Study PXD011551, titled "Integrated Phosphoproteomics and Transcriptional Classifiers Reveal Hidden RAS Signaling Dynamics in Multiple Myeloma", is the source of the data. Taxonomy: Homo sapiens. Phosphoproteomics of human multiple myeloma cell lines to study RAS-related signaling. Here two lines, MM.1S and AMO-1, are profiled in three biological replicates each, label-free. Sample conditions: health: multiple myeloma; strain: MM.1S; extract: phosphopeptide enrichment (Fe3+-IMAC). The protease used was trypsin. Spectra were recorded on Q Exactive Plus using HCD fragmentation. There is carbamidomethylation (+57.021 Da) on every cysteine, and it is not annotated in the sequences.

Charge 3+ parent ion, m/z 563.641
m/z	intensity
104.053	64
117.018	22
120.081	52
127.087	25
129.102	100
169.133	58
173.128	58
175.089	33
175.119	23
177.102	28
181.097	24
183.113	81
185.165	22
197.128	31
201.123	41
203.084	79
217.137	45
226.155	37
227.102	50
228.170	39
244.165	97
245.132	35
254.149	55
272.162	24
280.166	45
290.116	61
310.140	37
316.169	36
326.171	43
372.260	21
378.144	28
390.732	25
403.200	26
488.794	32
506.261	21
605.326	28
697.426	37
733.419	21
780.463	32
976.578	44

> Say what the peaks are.
129.102: y1-H2O, 244.165: y2, 183.113: b2-H2O, 104.053: Imm-M, 290.116: int. SAM, 173.128: a2, 254.149: b3-H2O, 976.578: y9-H3PO4, 326.171: int. PEV, 201.123: b2, 697.426: y6, 226.155: y2-H2O, 316.169: int. AML, 488.794: y9-H3PO4++, 780.463: y7-H3PO4, 378.144: int. PVT[Phospho], 403.200: b4, 390.732: y7-H3PO4++, 272.162: b3, 372.260: y3

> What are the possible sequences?
LSAMLVPVT[Phospho]PEVKPK, probability 0.99